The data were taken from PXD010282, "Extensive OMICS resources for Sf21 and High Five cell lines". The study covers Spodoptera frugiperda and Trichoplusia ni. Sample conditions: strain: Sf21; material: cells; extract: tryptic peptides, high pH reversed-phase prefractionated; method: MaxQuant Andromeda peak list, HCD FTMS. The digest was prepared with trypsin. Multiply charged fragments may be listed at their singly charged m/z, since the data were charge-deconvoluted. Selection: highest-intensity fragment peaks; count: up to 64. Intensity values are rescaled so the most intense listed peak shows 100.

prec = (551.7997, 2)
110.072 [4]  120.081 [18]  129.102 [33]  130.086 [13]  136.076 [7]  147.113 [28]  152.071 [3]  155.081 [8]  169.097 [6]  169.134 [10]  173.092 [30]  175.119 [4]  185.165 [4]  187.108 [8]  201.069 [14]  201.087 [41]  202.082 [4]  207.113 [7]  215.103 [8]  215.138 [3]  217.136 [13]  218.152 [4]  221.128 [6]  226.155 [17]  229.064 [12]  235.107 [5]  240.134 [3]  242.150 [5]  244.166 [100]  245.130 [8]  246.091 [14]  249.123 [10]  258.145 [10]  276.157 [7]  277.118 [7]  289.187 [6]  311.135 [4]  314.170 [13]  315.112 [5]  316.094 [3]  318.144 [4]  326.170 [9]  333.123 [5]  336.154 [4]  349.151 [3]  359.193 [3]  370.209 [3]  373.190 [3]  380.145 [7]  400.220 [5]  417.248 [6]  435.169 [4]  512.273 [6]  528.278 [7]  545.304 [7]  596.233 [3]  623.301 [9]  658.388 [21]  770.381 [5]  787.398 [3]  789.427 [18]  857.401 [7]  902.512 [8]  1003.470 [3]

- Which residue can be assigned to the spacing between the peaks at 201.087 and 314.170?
  The two peaks differ by 113.083; this matches leucine or isoleucine (L/I), residue mass 113.084.

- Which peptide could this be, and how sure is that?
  {"AELMLQQAAK": "99%"}

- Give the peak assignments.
  129.102 [y1-18] | 130.086 [y1-17] | 147.113 [y1] | 173.092 [a2] | 201.087 [b2] | 218.152 [y2] | 289.187 [y3] | 314.170 [b3] | 370.209 [internal LQQ] | 373.190 [internal MLQ] | 400.220 [y4-17] | 417.248 [y4] | 528.278 [y5-17] | 545.304 [y5] | 658.388 [y6] | 789.427 [y7] | 902.512 [y8]

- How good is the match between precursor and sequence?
  Against the calculated m/z of 551.7999, the error is -0.3 ppm.